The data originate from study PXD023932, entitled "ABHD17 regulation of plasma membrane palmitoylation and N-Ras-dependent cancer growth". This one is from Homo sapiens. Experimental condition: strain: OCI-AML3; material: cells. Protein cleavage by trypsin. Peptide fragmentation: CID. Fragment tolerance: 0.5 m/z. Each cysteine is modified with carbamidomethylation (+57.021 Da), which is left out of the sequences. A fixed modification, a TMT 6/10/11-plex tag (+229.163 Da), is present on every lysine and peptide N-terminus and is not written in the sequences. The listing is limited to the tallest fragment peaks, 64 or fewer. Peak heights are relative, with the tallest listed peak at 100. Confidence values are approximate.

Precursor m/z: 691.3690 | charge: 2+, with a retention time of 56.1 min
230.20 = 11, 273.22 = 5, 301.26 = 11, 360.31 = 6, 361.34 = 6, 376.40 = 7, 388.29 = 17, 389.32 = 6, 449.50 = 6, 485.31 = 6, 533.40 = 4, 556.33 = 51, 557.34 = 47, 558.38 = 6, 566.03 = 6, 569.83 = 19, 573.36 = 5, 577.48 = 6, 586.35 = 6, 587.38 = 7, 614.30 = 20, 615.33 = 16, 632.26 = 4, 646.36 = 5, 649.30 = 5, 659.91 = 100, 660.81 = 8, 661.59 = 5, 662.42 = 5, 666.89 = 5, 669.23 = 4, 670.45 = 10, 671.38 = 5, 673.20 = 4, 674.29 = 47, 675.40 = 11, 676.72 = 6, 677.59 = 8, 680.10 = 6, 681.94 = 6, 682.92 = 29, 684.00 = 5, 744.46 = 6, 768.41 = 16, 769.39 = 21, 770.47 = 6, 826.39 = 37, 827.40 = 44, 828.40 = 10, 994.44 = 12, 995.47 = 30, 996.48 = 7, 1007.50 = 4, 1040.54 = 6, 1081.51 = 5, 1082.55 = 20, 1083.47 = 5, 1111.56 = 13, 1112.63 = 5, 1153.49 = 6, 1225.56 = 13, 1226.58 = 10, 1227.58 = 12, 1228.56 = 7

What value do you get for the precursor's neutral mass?
The value is 1380.723 Da, the product of (m/z − 1.00728) and 2.

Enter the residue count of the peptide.
12 amino acid residues.

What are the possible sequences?
* ASPEPDAAAAPR [firm]

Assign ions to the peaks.
| m/z | ion |
|---|---|
| 273.22 | a1 |
| 301.26 | b1 |
| 360.31 | a2 |
| 388.29 | b2 |
| 556.33 | y6 |
| 586.35 | a4 |
| 614.30 | b4 |
| 768.41 | y8 |
| 826.39 | b6 |
| 994.44 | y10 |
| 1081.51 | y11 |
| 1082.55 | a10 |

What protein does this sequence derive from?
SH2B adapter protein 2 (SH2B2, O14492), residues 156 to 167.

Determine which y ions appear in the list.
y6, y8, y10 and y11.

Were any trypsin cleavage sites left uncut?
Missed cleavages: none.

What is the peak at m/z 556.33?
The peak at m/z 556.33 comes from y6, that is, the last 6 residues (AAAAPR), charge 1+.